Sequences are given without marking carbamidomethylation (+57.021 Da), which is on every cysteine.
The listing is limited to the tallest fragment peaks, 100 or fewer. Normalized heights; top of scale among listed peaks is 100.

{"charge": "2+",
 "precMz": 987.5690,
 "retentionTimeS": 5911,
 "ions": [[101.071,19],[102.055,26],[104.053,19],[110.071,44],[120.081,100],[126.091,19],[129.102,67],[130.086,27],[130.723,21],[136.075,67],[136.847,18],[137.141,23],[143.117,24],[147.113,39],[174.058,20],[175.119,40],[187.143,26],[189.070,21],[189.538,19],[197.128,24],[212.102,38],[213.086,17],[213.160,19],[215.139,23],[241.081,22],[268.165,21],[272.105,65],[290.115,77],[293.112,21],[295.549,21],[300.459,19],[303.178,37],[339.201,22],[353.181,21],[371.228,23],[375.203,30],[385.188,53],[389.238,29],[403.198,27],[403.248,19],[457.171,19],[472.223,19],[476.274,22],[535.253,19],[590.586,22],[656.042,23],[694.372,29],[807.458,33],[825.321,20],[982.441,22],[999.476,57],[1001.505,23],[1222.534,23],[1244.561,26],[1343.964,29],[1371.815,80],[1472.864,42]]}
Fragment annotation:
mz,ion
101.071,immonium Q
104.053,immonium M
120.081,immonium F
129.102,y1-H2O
130.086,y1-NH3
147.113,y1
189.070,b2
272.105,b3-H2O
290.115,b3
339.201,internal PLQ
371.228,y2-H2O
375.203,a4
385.188,b4-H2O
389.238,y2
403.198,b4
476.274,y3
694.372,y5
807.458,y6
1371.815,y11
1472.864,y12
Proposed peptide: GMTLVTPLQLLLFASK(glut)K (probable)
Modified residues: glutarylation on K16
Elemental formula: C92H156N20O25S
Monoisotopic mass: 1973.1271 Da
Precursor error: -1.9 ppm
Matched intensity: 46%
From protein: ATP-dependent RNA helicase A (Dhx9, O70133)
Position in protein: 1060-1076
Neutral mass: 1973.123 Da
Order not fixed by the main ion series: G1-M2, P7-L11, F13-A14

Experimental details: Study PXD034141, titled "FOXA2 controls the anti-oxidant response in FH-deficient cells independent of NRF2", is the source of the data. Species of origin: Mus musculus. Recorded for this sample: strain: Fh1-/- clone 1 cell line; material: cells; genotype: Fh1 knockout; time: 48 hours culture; extract: RIME immunoprecipitation, on-bead tryptic digest. enzyme=trypsin. Acquisition: HCD on Q Exactive HF.